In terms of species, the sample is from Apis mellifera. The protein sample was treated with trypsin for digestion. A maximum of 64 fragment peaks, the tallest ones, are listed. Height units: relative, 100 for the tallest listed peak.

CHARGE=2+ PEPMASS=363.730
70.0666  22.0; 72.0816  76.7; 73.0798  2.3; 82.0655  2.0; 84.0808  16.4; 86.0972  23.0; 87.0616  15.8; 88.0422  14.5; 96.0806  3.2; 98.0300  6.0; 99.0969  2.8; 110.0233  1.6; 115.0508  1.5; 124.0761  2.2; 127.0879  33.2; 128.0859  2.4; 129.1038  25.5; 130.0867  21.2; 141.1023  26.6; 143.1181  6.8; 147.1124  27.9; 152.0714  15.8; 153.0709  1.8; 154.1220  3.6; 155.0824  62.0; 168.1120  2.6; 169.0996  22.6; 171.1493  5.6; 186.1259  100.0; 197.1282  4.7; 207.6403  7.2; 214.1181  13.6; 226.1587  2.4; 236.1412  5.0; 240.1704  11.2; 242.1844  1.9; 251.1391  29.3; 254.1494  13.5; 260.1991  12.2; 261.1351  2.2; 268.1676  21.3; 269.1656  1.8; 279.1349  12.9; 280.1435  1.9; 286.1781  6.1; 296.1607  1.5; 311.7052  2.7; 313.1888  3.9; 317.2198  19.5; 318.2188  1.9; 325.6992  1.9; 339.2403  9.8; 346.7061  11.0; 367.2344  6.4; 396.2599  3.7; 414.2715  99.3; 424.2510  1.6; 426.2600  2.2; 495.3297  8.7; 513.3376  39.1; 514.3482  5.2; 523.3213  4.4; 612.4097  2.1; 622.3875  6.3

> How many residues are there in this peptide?
The peptide has 7 residues.

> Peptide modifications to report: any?
No, none to report.

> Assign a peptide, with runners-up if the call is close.
NVVPGIK - high, 99%

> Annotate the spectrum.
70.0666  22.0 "immonium P"; 72.0816  76.7 "immonium V"; 73.0798  2.3 "?"; 82.0655  2.0 "?"; 84.0808  16.4 "immonium K-NH3"; 86.0972  23.0 "immonium L/I"; 87.0616  15.8 "?"; 88.0422  14.5 "?"; 96.0806  3.2 "?"; 98.0300  6.0 "?"; 99.0969  2.8 "?"; 110.0233  1.6 "?"; 115.0508  1.5 "?"; 124.0761  2.2 "?"; 127.0879  33.2 "internal PG-CO"; 128.0859  2.4 "?"; 129.1038  25.5 "y1-H2O"; 130.0867  21.2 "y1-NH3"; 141.1023  26.6 "?"; 143.1181  6.8 "?"; 147.1124  27.9 "y1"; 152.0714  15.8 "?"; 153.0709  1.8 "?"; 154.1220  3.6 "?"; 155.0824  62.0 "internal PG"; 168.1120  2.6 "?"; 169.0996  22.6 "?"; 171.1493  5.6 "?"; 186.1259  100.0 "a2"; 197.1282  4.7 "internal VP"; 207.6403  7.2 "y4^2+"; 214.1181  13.6 "b2"; 226.1587  2.4 "?"; 236.1412  5.0 "?"; 240.1704  11.2 "?"; 242.1844  1.9 "y2-H2O"; 251.1391  29.3 "?"; 254.1494  13.5 "internal VPG"; 260.1991  12.2 "y2"; 261.1351  2.2 "?"; 268.1676  21.3 "internal PGI"; 269.1656  1.8 "?"; 279.1349  12.9 "?"; 280.1435  1.9 "?"; 286.1781  6.1 "?"; 296.1607  1.5 "b3-NH3"; 311.7052  2.7 "?"; 313.1888  3.9 "b3"; 317.2198  19.5 "y3"; 318.2188  1.9 "y3 iso1"; 325.6992  1.9 "?"; 339.2403  9.8 "?"; 346.7061  11.0 "?"; 367.2344  6.4 "internal VPGI"; 396.2599  3.7 "y4-H2O"; 414.2715  99.3 "y4"; 424.2510  1.6 "?"; 426.2600  2.2 "?"; 495.3297  8.7 "?"; 513.3376  39.1 "y5"; 514.3482  5.2 "y5 iso1"; 523.3213  4.4 "?"; 612.4097  2.1 "y6"; 622.3875  6.3 "?"

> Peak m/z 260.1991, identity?
That's y2 at m/z 260.1991, in other words the last 2 residues (IK), charge 1+.

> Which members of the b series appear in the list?
b2 and b3.

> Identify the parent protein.
Fructose-bisphosphate aldolase (LOC725455, A0A7M7MTN4), residues 119 to 125.